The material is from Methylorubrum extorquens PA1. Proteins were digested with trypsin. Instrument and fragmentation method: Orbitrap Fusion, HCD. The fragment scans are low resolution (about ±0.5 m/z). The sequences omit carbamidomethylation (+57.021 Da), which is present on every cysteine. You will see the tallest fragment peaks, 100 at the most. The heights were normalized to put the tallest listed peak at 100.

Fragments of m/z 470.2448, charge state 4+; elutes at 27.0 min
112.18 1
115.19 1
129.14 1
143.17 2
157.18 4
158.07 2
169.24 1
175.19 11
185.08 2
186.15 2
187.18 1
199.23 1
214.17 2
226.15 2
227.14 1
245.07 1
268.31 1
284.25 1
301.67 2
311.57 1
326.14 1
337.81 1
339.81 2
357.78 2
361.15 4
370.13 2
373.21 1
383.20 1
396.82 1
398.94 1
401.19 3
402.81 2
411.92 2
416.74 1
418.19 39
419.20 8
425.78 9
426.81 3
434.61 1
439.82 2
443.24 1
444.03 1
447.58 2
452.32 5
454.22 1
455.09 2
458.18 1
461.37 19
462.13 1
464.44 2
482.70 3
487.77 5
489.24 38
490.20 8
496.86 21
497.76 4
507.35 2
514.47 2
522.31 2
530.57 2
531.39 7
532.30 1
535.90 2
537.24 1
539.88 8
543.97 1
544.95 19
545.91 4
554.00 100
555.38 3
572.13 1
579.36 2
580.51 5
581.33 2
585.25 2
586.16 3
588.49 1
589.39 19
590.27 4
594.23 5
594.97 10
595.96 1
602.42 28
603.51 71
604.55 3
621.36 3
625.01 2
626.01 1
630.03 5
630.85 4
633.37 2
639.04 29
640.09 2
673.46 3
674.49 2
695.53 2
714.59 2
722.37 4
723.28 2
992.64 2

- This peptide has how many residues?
  18 residues.

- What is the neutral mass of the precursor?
  1876.950 Da, from (m/z − 1.00728) × 4.

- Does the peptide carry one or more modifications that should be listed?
  Nope.

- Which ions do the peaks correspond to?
  554.00 b_10^2+ | 603.51 b_11^2+ | 418.19 y_4 | 489.24 y_5 | 639.04 b_12^2+ | 602.42 y_6 | 496.86 b_9^2+ | 544.95 b_10-H2O^2+ | 461.37 b_8^2+ | 175.19 y_1 | 425.78 b_7^2+ | 490.20 y_5 iso1 | 419.20 y_4 iso1 | 452.32 b_4-H2O | 722.37 b_6 | 157.18 y_1-H2O | 361.15 y_3 | 401.19 y_4-NH3 | 673.46 y_7 | 723.28 b_6 iso1

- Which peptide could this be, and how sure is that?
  {"EALRDHQAANVALAGGER": "99%"}

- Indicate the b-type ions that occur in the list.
  b6, b7, b8, b9, b10, b11 and b12.

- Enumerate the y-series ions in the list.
  y1, y3, y4, y5, y6 and y7.

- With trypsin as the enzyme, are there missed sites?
  1 found, after R4.

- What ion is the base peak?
  Assignment for m/z 554.00: b_10^2+, i.e. the first 10 residues (EALRDHQAAN), charge 2+.